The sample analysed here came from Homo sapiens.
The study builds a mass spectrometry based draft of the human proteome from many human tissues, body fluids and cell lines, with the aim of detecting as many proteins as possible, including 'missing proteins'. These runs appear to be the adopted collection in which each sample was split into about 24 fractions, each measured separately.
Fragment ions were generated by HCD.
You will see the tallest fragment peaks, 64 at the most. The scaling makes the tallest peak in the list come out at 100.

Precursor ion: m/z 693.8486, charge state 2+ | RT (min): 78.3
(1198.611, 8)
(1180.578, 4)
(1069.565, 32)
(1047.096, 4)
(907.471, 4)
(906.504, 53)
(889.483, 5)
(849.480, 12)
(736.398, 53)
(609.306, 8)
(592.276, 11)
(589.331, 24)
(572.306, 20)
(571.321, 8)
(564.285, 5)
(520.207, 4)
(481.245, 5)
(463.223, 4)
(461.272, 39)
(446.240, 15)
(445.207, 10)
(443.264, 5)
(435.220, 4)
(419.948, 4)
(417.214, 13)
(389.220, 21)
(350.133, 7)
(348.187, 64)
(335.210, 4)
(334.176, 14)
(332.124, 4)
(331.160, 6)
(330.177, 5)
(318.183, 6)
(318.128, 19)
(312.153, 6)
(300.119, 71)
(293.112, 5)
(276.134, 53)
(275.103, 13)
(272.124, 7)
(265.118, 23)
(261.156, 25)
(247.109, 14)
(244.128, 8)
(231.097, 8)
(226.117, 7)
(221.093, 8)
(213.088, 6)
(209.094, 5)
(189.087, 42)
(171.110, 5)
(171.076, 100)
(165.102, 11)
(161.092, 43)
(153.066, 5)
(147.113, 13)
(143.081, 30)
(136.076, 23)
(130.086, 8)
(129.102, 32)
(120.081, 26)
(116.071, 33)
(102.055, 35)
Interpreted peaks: E immonium = 102.055 | F immonium = 120.081 | y1-H2O = 129.102 | y1-NH3 = 130.086 | Y immonium = 136.076 | y1 = 147.113 | a2 = 161.092 | b2-H2O = 171.076 | b2 = 189.087 | internal TE-H2O = 213.088 | internal YG = 221.093 | internal TE = 231.097 | y2-NH3 = 244.128 | y2 = 261.156 | internal EY-CO = 265.118 | internal EY-H2O = 275.103 | internal FQ = 276.134 | internal EY = 293.112 | b3-H2O = 300.119 | b3 = 318.128 | internal GLF = 318.183 | y3-H2O = 330.177 | y3-NH3 = 331.160 | internal EYG-H2O = 332.124 | internal YGL = 334.176 | y3 = 348.187 | internal EYG = 350.133 | internal LFQ = 389.220 | y4-H2O = 443.264 | internal GLFQ = 446.240 | y4 = 461.272 | internal YGLF = 481.245 | b5-H2O = 520.207 | y5-H2O = 571.321 | y5-NH3 = 572.306 | y5 = 589.331 | y6 = 736.398 | y7 = 849.480 | y8-NH3 = 889.483 | y8 = 906.504 | y9 = 1069.565 | y10 = 1198.611
Peptide call: STEYGLFQISNK (99%)
PTMs: none
Calculated monoisotopic mass: 1385.6827 Da
Error: -0.0 ppm
Backbone bonds with an ion: 10 of 11
From protein: Alpha-lactalbumin (LALBA, P00709)
Protein positions: 66-77
Neutral mass: 1385.683 Da
Residues the ladder does not order: S1-T2